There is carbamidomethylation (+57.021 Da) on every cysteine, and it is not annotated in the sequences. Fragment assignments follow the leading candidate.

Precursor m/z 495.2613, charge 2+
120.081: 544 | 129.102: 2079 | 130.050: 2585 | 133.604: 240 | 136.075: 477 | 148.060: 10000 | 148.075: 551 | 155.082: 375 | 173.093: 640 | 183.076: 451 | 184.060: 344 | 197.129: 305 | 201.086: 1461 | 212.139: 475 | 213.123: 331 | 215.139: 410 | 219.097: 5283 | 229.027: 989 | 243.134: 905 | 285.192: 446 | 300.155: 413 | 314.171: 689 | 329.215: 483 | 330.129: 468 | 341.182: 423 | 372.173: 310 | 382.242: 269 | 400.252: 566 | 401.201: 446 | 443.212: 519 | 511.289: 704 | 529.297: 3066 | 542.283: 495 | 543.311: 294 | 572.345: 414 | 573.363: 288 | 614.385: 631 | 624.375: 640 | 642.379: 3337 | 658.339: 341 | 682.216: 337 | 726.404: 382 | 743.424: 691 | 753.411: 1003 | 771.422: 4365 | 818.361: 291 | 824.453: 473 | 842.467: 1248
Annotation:
  148.060 y1 +E
  219.097 y2 +A
  329.215 b3 +KTV
  400.252 b4 +A
  529.297 b5 +E
  642.379 b6 +L
  771.422 b7 +E
  842.467 b8 +A
  130.050 y1-H2O
  201.086 y2-H2O
  330.129 y3-H2O
  443.212 y4-H2O
  212.139 b2-H2O
  213.123 b2-NH3
  382.242 b4-H2O
  511.289 b5-H2O
  624.375 b6-H2O
  753.411 b7-H2O
  824.453 b8-H2O
  614.385 a6
  743.424 a7
  215.139 internal EL-CO
  243.134 internal EL
  300.155 internal VAE
  314.171 internal AEL
  372.173 internal ELE
  401.201 internal TVAE
Assignment: KTVAELEAE (99%)
PTMs: none
Molecular formula: C42H72N10O17
Theoretical neutral mass: 988.5077 Da
Precursor error: +0.4 ppm
Matched intensity: 80%
Bonds covered: 6 of 8
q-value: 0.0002
Residues whose order the peaks leave open: K1-V3

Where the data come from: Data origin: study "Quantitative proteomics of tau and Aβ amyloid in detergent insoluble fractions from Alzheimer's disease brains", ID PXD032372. The biological material was derived from Homo sapiens. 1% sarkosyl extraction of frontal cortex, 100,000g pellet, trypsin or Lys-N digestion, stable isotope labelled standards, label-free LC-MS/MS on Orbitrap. The sample: material: frontal cortex; clinical group: Alzheimer's disease. Enzyme: Lys-N. Which instrument and fragmentation? Orbitrap Eclipse and HCD.